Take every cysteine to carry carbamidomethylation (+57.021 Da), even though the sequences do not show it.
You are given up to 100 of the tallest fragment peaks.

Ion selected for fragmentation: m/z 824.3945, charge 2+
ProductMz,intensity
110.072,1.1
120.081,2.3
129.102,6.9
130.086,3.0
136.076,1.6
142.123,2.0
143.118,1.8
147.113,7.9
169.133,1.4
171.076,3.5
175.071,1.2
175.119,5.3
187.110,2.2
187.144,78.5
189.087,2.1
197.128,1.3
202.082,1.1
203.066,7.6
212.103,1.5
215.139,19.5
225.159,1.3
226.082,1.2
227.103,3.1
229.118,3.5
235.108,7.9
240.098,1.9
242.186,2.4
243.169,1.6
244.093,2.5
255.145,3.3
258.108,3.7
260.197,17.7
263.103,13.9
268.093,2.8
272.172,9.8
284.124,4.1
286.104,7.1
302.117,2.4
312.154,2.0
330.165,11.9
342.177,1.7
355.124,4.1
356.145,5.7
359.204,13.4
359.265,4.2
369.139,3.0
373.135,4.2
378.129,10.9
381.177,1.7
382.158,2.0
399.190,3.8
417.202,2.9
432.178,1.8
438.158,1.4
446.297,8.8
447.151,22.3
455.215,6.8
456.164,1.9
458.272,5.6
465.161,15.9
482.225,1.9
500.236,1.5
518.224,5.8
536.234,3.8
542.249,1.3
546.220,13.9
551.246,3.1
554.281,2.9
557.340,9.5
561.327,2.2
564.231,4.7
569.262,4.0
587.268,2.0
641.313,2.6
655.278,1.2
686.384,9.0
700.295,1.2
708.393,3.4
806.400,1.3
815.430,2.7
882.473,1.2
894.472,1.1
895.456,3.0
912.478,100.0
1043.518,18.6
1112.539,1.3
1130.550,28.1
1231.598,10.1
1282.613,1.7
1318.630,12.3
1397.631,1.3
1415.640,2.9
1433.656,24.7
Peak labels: y1 +R 175.12, y2 +P 272.17, y3 +S 359.20, y4 +V 458.27, y5 +V 557.34, y6 +E 686.38, y7 +E 815.43, y8 +P 912.48, y9 +M 1043.52, y10 +S 1130.55, y11 +T 1231.60, y12 +S 1318.63, y13 +D 1433.66, b2 +TI 215.14, b3 +D 330.17, b4 +S 417.20, y2-NH3 255.15, y3-NH3 342.18, y8-H2O 894.47, y8-NH3 895.46, y10-H2O 1112.54, y13-H2O 1415.64, b2-H2O 197.13, b3-H2O 312.15, b4-H2O 399.19, b5-H2O 500.24, b6-H2O 587.27, a2 187.14, internal ST-H2O 171.08, internal DS-CO 175.07, internal VS 187.11, internal ST 189.09, internal DS 203.07, internal PE 227.10, internal ID 229.12, internal PEE 356.15, internal PEEV 455.22, internal PEEVV 554.28, internal PEEVVS 641.31
Top hit: TIDSTSMPEEVVSPR [confident]
Mods: none; Chemical formula: C68H114N18O27S; Intensity explained: 64%; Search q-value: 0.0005

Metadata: The study's record names Spodoptera frugiperda and Trichoplusia ni. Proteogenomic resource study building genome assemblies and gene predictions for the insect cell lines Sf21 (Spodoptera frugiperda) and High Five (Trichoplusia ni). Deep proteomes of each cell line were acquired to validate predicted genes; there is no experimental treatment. The sample: strain: Sf21; material: cells; extract: tryptic peptides, high pH reversed-phase prefractionated; method: MaxQuant Andromeda peak list, HCD FTMS. Enzymatic digestion was performed using trypsin. Fragment m/z values are singly charged equivalents where a charge could be assigned, and as recorded otherwise.